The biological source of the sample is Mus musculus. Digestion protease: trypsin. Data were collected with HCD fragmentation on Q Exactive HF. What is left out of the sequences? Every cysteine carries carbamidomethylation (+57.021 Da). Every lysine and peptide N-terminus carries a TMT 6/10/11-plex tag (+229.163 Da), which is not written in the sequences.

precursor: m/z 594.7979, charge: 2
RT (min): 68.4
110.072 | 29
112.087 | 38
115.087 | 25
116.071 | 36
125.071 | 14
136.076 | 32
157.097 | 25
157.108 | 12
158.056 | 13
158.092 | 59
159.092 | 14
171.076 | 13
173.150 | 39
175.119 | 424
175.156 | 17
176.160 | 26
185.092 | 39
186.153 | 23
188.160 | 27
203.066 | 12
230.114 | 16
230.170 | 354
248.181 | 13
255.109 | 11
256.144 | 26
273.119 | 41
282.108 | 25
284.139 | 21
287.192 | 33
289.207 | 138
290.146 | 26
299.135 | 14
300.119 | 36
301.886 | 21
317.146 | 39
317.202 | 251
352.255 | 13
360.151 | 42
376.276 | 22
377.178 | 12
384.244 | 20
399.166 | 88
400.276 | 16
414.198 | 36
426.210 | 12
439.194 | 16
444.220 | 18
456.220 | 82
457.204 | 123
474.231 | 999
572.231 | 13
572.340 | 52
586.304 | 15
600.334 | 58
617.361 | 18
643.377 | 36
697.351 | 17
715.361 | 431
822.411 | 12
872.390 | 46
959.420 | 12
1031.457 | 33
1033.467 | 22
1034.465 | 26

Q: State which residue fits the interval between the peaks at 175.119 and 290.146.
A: The two peaks differ by 115.027; this matches aspartate (D), residue mass 115.027.

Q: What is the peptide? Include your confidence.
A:
* SPWDPSDR	confident, 99%

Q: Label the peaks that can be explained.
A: 112.087 [imm. R-17], 157.097 [internal PS-28], 157.108 [y1-18], 158.092 [y1-17], 159.092 [imm. W], 175.119 [y1], 185.092 [internal PS], 203.066 [internal SD], 230.170 [whole tag], 256.144 [internal PW-28], 273.119 [y2-17], 282.108 [internal DPS-18], 284.139 [internal PW], 289.207 [a1], 290.146 [y2], 300.119 [internal DPS], 317.202 [b1], 360.151 [y3-17], 377.178 [y3], 399.166 [internal PWD], 456.220 [y4-18], 457.204 [y4-17], 474.231 [y4], 572.231 [y5-17], 572.340 [a3], 600.334 [b3], 697.351 [b4-18], 715.361 [b4], 872.390 [y7]

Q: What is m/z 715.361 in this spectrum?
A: m/z 715.361, ion b4, the first 4 residues (SPWD), charge 1+.

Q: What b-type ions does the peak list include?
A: b1, b3 and b4.

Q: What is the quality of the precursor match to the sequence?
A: Error in ppm: +3.2 (calculated m/z 594.7960).

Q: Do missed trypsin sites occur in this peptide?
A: No site was missed.